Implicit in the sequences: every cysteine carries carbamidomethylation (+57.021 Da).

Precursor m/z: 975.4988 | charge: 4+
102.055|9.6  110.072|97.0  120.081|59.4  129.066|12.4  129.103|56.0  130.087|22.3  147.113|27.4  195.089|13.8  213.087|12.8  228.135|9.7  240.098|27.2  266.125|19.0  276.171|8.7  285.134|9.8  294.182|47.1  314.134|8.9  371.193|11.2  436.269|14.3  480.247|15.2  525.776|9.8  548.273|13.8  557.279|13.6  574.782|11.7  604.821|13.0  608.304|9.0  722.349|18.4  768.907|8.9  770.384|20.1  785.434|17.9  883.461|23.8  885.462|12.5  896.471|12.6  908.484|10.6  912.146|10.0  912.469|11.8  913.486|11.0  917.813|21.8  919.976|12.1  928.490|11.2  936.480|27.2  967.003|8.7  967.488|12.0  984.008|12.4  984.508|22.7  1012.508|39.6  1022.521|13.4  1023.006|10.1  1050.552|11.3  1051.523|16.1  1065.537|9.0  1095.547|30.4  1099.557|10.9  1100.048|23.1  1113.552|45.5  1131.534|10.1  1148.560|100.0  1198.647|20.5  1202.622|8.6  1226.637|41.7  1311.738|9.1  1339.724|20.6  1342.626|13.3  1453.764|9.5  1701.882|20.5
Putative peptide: [Acetyl]-SQLERNIETIINTFHQYSVKLGHPDTLNQGEFK (prob. 0.99)
Elemental formula: C173H268N48O55
Mass error: +0.3 ppm
Explained intensity: 86%
Protein match: Protein S100-A9 (S100A9, P06702)
Protein positions: 6-38
Species: Homo sapiens
Measured neutral mass: 3897.966 Da
Residues the ladder does not order: S1-L3, E4-N6, T13-F14, S18-H23, P24-D25, T26-L27, G30-E31
Fragment annotation:
ion	m/z
a1	102.055
H immonium	110.072
F immonium	120.081
y1-18	129.103
y1-17	130.087
y1	147.113
internal-GH	195.089
internal-PD	213.087
internal-NI	228.135
b2-18	240.098
internal-HQ	266.125
y2-18	276.171
internal-FH	285.134
y2	294.182
internal-PDT	314.134
b3	371.193
internal-KLGH	436.269
y4	480.247
b9-18(2+)	548.273
b9(2+)	557.279
y10(2+)	574.782
b10-18(2+)	604.821
y5	608.304
y6	722.349
b13-18(2+)	768.907
b6	770.384
b7	883.461
y16(2+)	885.462
b23(3+)	917.813
b15(2+)	919.976
y8	936.480
y17(2+)	967.003
b16(2+)	984.008
a8	984.508
b8	1012.508
y18-17(2+)	1022.521
b17(2+)	1065.537
b9-18	1095.547
y19(2+)	1099.557
b18-18(2+)	1100.048
b9	1113.552
y10-17	1131.534
y10	1148.560
a10	1198.647
b10	1226.637
b11	1339.724
b12	1453.764
b14	1701.882

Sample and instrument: The biological material was derived from Homo sapiens. Dissociation method: HCD.